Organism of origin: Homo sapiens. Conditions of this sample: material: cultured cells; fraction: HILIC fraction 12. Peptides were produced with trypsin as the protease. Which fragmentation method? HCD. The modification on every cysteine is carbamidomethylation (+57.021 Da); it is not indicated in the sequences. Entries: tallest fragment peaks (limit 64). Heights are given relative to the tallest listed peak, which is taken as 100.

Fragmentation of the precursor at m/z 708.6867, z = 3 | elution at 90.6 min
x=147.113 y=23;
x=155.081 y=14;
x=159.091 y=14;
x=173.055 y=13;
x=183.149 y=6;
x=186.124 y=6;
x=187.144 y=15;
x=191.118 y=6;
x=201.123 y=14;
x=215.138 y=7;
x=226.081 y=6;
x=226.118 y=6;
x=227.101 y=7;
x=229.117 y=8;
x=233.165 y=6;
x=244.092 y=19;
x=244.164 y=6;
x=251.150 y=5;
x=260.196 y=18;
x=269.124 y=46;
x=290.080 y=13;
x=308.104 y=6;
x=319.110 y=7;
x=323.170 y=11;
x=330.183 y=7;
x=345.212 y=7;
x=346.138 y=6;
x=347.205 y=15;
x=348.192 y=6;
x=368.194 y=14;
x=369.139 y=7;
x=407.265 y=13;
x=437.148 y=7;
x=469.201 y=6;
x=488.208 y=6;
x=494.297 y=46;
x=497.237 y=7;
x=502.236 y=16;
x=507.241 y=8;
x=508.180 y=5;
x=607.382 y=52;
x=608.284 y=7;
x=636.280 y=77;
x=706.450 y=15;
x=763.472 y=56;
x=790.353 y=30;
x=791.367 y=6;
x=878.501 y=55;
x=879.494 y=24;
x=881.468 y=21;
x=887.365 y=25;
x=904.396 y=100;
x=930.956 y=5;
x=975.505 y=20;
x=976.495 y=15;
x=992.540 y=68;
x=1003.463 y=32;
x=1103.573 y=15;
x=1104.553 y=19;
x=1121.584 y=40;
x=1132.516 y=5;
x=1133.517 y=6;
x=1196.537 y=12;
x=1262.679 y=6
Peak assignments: y1 at 147.113, int. PG at 155.081, int. N[Deamidated]G at 173.055, int. LS at 201.123, int. EN-H2O at 226.081, int. EP at 227.101, int. VE at 229.117, int. EN at 244.092, y2 at 260.196, int. PGN at 269.124, int. CE at 290.080, int. FC at 308.104, b3-NH3 at 330.183, y6-NH3 2+ at 345.212, b3 at 347.205, int. LSF at 348.192, int. PGNV at 368.194, y3 at 407.265, int. FCE at 437.148, y4 at 494.297, int. PGNVE at 497.237, b9 2+ at 502.236, b4 at 507.241, y5 at 607.382, a5 at 608.284, b5 at 636.280, y6 at 706.450, y7 at 763.472, b7 at 790.353, y8 at 878.501, b8-NH3 at 887.365, b8 at 904.396, y9-NH3 at 975.505, y9 at 992.540, b9 at 1003.463, y10-H2O at 1103.573, y10-NH3 at 1104.553, y10 at 1121.584, b10 at 1132.516, b10 M+1 at 1133.517
Best hit: KAFCEPGNVENN[Deamidated]GVLSFIK (99%)
Modifications: deamidation on N12; Elemental formula: C94H146N24O30S; Calculated monoisotopic mass: 2123.0357 Da; Precursor mass error: +1.2 ppm; Bonds covered: 15 of 18; From protein: Tyrosine--tRNA ligase, cytoplasmic (YARS1, P54577); Protein positions: 247-265; Species: Homo sapiens